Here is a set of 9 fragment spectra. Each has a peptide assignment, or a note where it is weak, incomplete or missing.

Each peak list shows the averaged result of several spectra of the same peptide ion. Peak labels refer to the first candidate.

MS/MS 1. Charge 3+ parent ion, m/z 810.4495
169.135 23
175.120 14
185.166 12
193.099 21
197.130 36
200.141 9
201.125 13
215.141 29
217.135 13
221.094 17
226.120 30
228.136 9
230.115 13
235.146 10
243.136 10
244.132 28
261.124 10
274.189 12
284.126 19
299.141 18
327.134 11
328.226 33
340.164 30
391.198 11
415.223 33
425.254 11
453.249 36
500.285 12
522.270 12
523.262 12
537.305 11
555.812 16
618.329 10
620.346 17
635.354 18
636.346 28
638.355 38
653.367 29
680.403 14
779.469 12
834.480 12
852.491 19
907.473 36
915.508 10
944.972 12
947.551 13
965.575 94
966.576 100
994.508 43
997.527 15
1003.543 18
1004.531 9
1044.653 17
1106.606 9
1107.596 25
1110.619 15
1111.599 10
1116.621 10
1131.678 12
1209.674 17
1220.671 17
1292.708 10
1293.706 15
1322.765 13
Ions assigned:
175.120	y1 +R
274.189	y2 +V
500.285	y4 +PE
907.473	y7 +PFY
994.508	y8 +S
1107.596	y9 +I
1220.671	y10 +L
997.527	b9
1110.619	b10 +L
555.812	b10++
1209.674	b11 +V
1322.765	b12 +L
653.367	b12-NH3++
First choice: WREGLIAGNLVLISPFYPEVR
Certainty: 90%
Competing matches: none found
Mods: none | Stretches of unproven order: W1-N9, P15-Y17, P18-E19

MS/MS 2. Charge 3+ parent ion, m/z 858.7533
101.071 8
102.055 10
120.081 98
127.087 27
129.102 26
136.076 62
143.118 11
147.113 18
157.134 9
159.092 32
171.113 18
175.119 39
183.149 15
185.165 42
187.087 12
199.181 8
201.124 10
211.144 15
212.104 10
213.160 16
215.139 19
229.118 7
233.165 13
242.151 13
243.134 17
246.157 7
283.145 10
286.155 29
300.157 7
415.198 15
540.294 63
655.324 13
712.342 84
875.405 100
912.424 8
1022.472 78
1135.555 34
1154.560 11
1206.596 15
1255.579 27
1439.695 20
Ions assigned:
175.119	y1 +R
246.157	y2 +A
540.294	y4 +FF
655.324	y5 +D
712.342	y6 +G
875.405	y7 +Y
1022.472	y8 +F
1135.555	y9 +L
1206.596	y10 +A
286.155	b2 +VW
415.198	b3 +E
1255.579	b11
1439.695	b13 +LA
143.118	internal GL-CO
171.113	internal GL
215.139	internal EI-CO
242.151	internal GLA
243.134	internal EI
102.055	E immonium
120.081	F immonium
136.076	Y immonium
159.092	W immonium
First choice: VWEIFDHN[Deamidated]GVGLALFYGDFFAR
Certainty: 99%
Competing matches: none found
Mods: deamidation on N8 | Source protein: Dipeptidyl carboxypeptidase (dcp, P24171) | Stretches of unproven order: V1-W2, I4-G11

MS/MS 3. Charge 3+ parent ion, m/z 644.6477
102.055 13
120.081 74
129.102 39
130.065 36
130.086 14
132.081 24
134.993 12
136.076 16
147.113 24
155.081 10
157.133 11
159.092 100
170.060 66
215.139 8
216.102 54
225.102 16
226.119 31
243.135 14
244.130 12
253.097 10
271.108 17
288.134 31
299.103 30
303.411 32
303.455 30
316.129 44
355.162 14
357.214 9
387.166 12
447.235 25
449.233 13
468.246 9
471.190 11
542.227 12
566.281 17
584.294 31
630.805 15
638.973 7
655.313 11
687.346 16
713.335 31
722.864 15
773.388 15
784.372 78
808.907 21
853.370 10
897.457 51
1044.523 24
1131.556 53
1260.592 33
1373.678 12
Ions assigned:
147.113	y1 +K
447.235	y4 +GGW
584.294	y5 +H
713.335	y6 +E
784.372	y7 +A
897.457	y8 +L
449.233	y8++
1044.523	y9 +F
1131.556	y10 +S
566.281	y10++
1260.592	y11 +E
630.805	y11++
1373.678	y12 +L
687.346	y12++
722.864	y13++ +A
773.388	y14++ +T
808.907	y15++ +A
316.129	b2 +WE
387.166	b3 +A
129.102	y1-H2O
130.086	y1-NH3
288.134	a2
638.973	p-NH3+++
215.139	internal LE-CO
226.119	internal ATA-H2O
243.135	internal LE
244.130	internal ATA
357.214	internal ATAL
102.055	E immonium
120.081	F immonium
159.092	W immonium
First choice: WEATALESFLAEHGGWK
Certainty: 99%
Competing matches: none found
Mods: none | Stretches of unproven order: W1-E2, G14-W16

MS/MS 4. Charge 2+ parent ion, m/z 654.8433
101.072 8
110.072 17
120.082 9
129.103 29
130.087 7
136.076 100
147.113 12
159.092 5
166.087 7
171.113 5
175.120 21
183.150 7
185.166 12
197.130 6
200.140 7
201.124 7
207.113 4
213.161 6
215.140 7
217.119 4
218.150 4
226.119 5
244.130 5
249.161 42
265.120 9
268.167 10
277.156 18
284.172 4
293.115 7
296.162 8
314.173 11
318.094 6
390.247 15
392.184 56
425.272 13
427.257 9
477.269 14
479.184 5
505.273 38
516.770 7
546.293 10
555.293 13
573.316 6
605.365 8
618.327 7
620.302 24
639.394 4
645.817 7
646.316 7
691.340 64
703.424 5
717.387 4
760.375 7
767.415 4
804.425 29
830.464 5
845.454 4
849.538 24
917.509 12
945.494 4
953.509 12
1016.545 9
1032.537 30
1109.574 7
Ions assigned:
175.120	y1 +R
390.247	y3 +KS
620.302	y5 +N[Deamidated]D
691.340	y6 +A
917.509	y8 +LI
1032.537	y9 +D
516.770	y9++
573.316	y10++ +L
277.156	b2 +YL
392.184	b3 +D
505.273	b4 +L
804.425	b7 +IAN[Deamidated]
249.161	a2
477.269	a4
244.130	internal DK
136.076	Y immonium
First choice: YLDLIAN[Deamidated]DKSR
Certainty: 99%
Competing matches: none found
Mods: deamidation on N7 | Source protein: Lysine--tRNA ligase, heat inducible (lysU, P0A8N5) | Stretches of unproven order: K9-S10

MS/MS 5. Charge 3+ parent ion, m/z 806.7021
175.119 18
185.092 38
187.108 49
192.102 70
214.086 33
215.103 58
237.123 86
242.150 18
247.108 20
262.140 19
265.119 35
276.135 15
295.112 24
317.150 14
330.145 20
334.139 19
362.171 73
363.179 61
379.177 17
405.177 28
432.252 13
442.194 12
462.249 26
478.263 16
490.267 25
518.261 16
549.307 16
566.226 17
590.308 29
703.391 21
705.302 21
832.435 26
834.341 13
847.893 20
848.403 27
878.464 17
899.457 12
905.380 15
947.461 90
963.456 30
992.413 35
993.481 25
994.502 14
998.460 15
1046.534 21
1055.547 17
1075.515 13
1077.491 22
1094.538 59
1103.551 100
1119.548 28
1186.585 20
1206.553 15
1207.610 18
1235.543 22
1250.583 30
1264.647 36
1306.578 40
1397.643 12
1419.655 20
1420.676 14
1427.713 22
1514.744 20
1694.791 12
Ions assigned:
262.140	y2 +DK
432.252	y4 +GL
1075.515	y9
1235.543	y10 +C[Carbamidomethyl]
1306.578	y11 +A
1419.655	y12 +I
1694.791	y14 +FQ
847.893	y14++
998.460	y17++ +DSV
1077.491	y19++ +SA
265.119	b2 +YT
247.108	b2-H2O
334.139	b3-H2O
405.177	b4-H2O
1094.538	b10-H2O
237.123	a2
848.403	y14++ M+1
1420.676	y12 M+1
First choice: YTSADSVFQIAC[Carbamidomethyl]HEETFGLDK
Certainty: 90%
Competing matches: none found
Mods: carbamidomethylation on C12 | Source protein: Phosphopentomutase (deoB, P0A6K6) | Stretches of unproven order: Y1-T2, S3-A4, D5-V7, F8-Q9, H13-F17, G18-L19, D20-K21

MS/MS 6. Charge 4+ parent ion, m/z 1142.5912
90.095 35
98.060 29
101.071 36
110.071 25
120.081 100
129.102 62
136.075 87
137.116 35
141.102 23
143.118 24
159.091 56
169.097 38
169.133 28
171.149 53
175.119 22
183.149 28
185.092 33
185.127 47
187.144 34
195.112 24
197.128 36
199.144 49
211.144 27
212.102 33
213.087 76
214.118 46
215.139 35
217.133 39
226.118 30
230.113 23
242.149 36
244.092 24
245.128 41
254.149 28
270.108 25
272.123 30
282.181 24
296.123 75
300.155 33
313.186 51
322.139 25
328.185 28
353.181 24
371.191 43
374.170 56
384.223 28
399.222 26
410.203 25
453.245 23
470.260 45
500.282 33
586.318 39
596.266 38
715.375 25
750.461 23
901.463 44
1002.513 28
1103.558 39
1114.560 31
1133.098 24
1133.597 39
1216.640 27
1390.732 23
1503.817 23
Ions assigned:
586.318	y5
1133.597	y9
1390.732	y12 +SGL
1503.817	y13 +I
1133.098	y20++
199.144	b2 +VV
328.185	b3 +E
399.222	b4 +A
470.260	b5 +A
129.102	y1-H2O
171.149	a2
212.102	internal GAT-H2O
230.113	internal GAT
242.149	internal AGI
272.123	internal EAA
300.155	internal VEA
322.139	internal GYT
371.191	internal VEAA
374.170	internal PFE
120.081	F immonium
136.075	Y immonium
First choice: VVEAAINAGATTINIPDTVGYTMPFEFAGIISGLYERVPNIDK
Certainty: 60%
Competing matches: none found

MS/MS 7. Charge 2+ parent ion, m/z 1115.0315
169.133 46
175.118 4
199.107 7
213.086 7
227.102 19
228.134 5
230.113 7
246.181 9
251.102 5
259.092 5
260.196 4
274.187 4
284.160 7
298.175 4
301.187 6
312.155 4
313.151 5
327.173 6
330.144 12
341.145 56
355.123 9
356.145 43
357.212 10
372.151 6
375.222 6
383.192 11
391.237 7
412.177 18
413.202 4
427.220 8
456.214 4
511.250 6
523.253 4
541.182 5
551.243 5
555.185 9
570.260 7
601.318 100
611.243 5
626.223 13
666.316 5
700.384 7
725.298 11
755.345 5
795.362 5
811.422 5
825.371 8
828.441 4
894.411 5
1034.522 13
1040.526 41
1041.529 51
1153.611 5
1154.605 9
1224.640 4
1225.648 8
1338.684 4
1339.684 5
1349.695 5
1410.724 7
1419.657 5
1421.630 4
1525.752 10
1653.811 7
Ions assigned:
246.181	y2 +VK
375.222	y3 +E
601.318	y5 +PE
700.384	y6 +V
828.441	y7 +Q
1040.526	y9 +PD
1153.611	y10 +L
1224.640	y11 +A
1339.684	y12 +N[Deamidated]
1410.724	y13 +A
1525.752	y14 +D
1653.811	y16 +GA
251.102	b2 +YS
357.212	y3-H2O
811.422	y7-NH3
330.144	b3-H2O
284.160	internal SPV
341.145	internal PDQ
356.145	internal PEE
383.192	internal PVEG
413.202	internal SPVE
666.316	internal PDQVPE
1041.529	y9 M+1
First choice: YSPVEGADAN[Deamidated]ALPDQVPEEVK
Certainty: 99%
Competing matches: none found
Mods: deamidation on N10 | Source protein: Ribosomal protein uS12 methylthiotransferase RimO (rimO, P0AEI4) | Stretches of unproven order: Y1-S2, P3-E5, G6-A7, P13-D14, P17-E18, V20-K21

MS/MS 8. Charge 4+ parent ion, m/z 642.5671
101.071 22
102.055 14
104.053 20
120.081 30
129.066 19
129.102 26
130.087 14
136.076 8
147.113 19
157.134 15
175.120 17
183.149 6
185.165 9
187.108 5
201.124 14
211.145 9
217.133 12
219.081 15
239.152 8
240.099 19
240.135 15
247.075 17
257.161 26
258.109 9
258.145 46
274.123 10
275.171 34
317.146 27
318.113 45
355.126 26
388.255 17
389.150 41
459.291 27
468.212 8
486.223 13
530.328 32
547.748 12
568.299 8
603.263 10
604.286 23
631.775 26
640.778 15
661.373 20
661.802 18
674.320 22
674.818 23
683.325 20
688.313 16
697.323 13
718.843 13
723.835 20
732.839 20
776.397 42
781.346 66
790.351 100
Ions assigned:
147.113	y1 +K
275.171	y2 +Q
388.255	y3 +I
459.291	y4 +A
530.328	y5 +A
661.373	y6 +M
776.397	y7 +D
258.109	b2 +EQ
486.223	b4 +DL
129.102	y1-H2O
130.087	y1-NH3
258.145	y2-NH3
257.161	y5-NH3++
240.099	b2-H2O
355.126	b3-H2O
468.212	b4-H2O
102.055	a1
274.123	internal MAA
318.113	internal DMA
389.150	internal DMAA
101.071	Q immonium
104.053	M immonium
120.081	F immonium
First choice: EQDLVQPFVEGLADIVDMAAIQK plus a potassium ion in place of a proton (+37.956 Da), site not determined
Certainty: 90%
Competing matches: none found
Source protein: Phosphoglucomutase (pgm, P36938)

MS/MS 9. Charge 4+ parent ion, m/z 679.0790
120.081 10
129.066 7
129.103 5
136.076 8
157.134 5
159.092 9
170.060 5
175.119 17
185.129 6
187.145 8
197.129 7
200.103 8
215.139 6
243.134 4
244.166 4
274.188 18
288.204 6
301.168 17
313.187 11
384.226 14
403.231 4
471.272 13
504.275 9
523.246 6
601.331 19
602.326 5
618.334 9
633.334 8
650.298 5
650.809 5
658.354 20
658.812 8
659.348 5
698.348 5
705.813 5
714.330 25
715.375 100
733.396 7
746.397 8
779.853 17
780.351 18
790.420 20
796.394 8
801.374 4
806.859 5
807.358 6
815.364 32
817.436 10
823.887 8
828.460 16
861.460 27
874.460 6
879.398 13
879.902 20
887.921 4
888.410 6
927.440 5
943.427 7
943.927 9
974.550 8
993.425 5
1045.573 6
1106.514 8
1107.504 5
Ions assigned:
175.119	y1 +R
274.188	y2 +V
403.231	y3 +E
504.275	y4 +T
601.331	y5 +P
301.168	y5++
658.354	y6 +G
715.375	y7 +G
828.460	y8 +L
523.246	b4
650.298	b10++
714.330	b11++ +Q
779.853	b12++ +M
879.398	b14++ +AQ
943.427	b15++ +Q
698.348	y7-NH3
705.813	b11-NH3++
806.859	b13-NH3++
200.103	internal AQ
120.081	F immonium
136.076	Y immonium
159.092	W immonium
602.326	y5 M+1
650.809	b10++ M+1
659.348	y6 M+1
780.351	b12++ M+1
807.358	b13-NH3++ M+1
879.902	b14++ M+1
943.927	b15++ M+1
First choice: WAQHYEFLSHQMAQQLGGPTEVR
Certainty: 99%
Competing matches: none found
Mods: none | Source protein: Sensor histidine kinase EnvZ (envZ, P0AEJ4) | Stretches of unproven order: W1-H4, Y5-H10, A13-Q14

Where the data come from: Sample organism: Escherichia coli. The technique used to fragment the peptides was HCD.